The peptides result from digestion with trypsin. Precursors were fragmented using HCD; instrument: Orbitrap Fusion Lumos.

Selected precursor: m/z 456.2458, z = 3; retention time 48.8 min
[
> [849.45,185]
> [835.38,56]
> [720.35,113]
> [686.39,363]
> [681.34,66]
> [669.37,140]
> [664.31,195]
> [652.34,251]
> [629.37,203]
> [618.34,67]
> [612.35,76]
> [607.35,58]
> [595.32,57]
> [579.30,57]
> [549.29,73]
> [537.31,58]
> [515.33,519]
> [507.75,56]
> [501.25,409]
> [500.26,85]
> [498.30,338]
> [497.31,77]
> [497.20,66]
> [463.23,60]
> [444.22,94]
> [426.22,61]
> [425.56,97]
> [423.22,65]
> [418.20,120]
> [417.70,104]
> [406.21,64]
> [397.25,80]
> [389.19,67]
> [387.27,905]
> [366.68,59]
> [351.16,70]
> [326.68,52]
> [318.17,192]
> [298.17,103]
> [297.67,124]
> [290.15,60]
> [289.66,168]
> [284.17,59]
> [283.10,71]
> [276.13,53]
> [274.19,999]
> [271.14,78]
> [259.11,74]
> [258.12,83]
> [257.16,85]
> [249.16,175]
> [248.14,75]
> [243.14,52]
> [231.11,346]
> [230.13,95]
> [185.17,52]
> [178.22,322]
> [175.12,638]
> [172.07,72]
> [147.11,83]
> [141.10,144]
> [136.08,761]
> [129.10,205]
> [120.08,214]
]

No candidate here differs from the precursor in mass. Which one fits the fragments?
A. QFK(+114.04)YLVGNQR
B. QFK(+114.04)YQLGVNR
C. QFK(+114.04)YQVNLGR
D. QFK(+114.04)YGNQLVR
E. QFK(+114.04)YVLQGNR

D, which is QFK(+114.04)YGNQLVR. How many b and y ions match? 5 for A, 5 for B, 5 for C, 9 for D and 5 for E.

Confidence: 0.99
Marked peaks:
  175.12 y1 +R
  274.19 y2 +V
  387.27 y3 +L
  515.33 y4 +Q
  629.37 y5 +N
  686.39 y6 +G
  849.45 y7 +Y
  276.13 b2 +QF
  681.34 b4 +K(+114.04)Y
  257.16 y2-NH3
  498.30 y4-NH3
  612.35 y5-NH3
  669.37 y6-NH3
  258.12 b2-H2O
  259.11 b2-NH3
  500.26 b3-H2O
  501.25 b3-NH3
  664.31 b4-NH3
  720.35 b5-H2O
  835.38 b6-NH3
  417.70 b6-H2O++
  248.14 a2
  172.07 int(GN)
  406.21 int(K(+114.04)Y)
  120.08 imm. F
  136.08 imm. Y